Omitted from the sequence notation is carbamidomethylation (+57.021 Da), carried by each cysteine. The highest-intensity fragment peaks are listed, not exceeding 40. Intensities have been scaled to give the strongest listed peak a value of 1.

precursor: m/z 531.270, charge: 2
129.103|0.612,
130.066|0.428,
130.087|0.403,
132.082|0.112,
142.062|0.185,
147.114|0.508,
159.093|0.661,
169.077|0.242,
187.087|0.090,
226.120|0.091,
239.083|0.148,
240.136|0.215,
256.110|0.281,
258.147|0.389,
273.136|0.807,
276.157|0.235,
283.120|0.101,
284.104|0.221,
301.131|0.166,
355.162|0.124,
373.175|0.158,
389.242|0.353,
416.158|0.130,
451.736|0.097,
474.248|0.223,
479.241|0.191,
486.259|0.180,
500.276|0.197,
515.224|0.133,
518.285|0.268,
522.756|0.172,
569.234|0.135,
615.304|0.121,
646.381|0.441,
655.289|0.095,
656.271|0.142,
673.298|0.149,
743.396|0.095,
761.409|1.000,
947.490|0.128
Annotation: y1 +K (147.114) | y2 +E (276.157) | y3 +I (389.242) | y4 +E (518.285) | y5 +K (646.381) | y6 +D (761.409) | y7 +W (947.490) | y7^2 (474.248) | b2 +NW (301.131) | b3 +D (416.158) | b5 +KE (673.298) | y1-H2O (129.103) | y1-NH3 (130.087) | y2-H2O (258.147) | y4-H2O (500.276) | y6-H2O (743.396) | b2-H2O (283.120) | b2-NH3 (284.104) | b5-H2O (655.289) | b5-NH3 (656.271) | a2 (273.136) | parent-NH3^2 (522.756) | int. DKE-H2O (355.162) | int. DKE (373.175) | int. DKEI (486.259) | Imm-W (159.093)
Putative peptide: NWDKEIEK (confidence 0.99)
Modifications: none | Calculated mass: 1060.5189 Da | Protein: Synapse-associated protein 1 (SYAP1, Q96A49) | Residues: 339-346 | Species: Homo sapiens | Measured neutral mass: 1060.525 Da

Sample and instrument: Biological source: Homo sapiens. Fragmentation was carried out by HCD.